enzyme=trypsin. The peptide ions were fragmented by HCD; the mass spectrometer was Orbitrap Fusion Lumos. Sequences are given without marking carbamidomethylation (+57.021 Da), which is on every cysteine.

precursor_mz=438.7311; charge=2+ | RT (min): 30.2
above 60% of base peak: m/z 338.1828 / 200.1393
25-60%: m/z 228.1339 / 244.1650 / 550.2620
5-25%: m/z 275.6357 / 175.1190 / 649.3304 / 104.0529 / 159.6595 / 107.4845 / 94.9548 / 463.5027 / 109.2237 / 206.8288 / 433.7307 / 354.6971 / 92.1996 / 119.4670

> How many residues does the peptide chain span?
It contains 7 residues.

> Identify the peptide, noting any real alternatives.
NIVPDYR [probable]

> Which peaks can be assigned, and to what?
[(175.1190, "y(1)"), (200.1393, "a(2)"), (228.1339, "b(2)"), (275.6357, "y(4)++"), (338.1828, "y(2)"), (550.2620, "y(4)"), (649.3304, "y(5)")]

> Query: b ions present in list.
b2.

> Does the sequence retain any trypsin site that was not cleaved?
There are none.